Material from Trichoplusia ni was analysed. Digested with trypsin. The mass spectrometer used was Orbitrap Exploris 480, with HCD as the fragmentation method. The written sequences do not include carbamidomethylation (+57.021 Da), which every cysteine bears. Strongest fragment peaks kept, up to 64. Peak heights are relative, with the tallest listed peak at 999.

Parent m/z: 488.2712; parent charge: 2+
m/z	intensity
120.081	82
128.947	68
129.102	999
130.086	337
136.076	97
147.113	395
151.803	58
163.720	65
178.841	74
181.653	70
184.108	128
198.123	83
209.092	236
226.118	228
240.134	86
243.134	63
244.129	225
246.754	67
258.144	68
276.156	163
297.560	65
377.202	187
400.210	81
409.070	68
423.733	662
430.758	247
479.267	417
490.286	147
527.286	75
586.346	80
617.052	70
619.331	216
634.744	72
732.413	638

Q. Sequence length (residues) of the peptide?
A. Number of residues: 8.

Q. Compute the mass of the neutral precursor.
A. Subtract 1.00728 from the m/z and multiply the result by 2: 974.528 Da.

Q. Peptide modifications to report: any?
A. No modifications to list.

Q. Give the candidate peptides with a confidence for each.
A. DKLELTEK
Match probability: 99%
Other contenders: none

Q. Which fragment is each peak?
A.
129.10	y1-H2O
732.41	y6
479.27	precursor-H2O 2+
147.11	y1
130.09	y1-NH3
430.76	y7 2+
226.12	b2-H2O
244.13	b2
619.33	y5
377.20	y3
276.16	y2
490.29	y4
258.14	y2-H2O
243.13	int LE

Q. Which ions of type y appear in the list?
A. y1, y2, y3, y4, y5, y6 and y7.

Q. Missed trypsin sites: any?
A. 1 altogether: after K2.

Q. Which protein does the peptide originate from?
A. Golgin subfamily A member 2 (LOC113501252, A0A7E5WBU3), residues 434 to 441.